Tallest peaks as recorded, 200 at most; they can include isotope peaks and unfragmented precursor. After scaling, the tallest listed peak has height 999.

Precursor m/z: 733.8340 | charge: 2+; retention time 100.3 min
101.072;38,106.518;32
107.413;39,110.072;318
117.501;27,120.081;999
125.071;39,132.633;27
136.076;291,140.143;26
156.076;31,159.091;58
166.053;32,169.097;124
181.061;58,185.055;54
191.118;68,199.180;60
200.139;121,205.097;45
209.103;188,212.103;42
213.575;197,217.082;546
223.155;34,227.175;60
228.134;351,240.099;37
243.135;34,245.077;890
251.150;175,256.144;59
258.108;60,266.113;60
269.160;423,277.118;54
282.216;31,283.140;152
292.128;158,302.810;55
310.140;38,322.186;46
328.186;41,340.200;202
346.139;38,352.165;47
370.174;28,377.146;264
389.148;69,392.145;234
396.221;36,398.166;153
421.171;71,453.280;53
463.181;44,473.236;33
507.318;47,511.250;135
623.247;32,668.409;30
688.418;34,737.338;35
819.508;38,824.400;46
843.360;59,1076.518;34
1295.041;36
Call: DEFAYQEMIAHL
ID confidence: 99%
Chemical formula: C66H95N15O21S; Theoretical neutral mass: 1465.6548 Da; Intensity explained: 62%; Bond coverage: 6 of 11; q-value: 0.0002; Source protein: Spermidine synthase SPE3 (SPE3, Q12074); Protein positions: 70-81; Peptide ends: one end was not made by the enzyme
Peak annotations:
120.08  imm. F
245.08  b2
217.08  a2
269.16  y2
110.07  imm. H
136.08  imm. Y
392.15  b3
340.20  y3
209.10  internal AH
251.15  y2-H2O
292.13  internal YQ
421.17  internal YQE
389.15  internal QEM
258.11  internal QE
277.12  internal EF
453.28  y4
824.40  y7-NH3
322.19  y3-H2O
463.18  b4
101.07  imm. Q
240.10  internal QE-H2O

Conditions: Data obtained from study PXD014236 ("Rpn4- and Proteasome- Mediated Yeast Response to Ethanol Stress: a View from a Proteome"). The sample was taken from Saccharomyces cerevisiae. Recorded for this sample: medium: YPD. enzyme=trypsin. MS used: Q Exactive HF.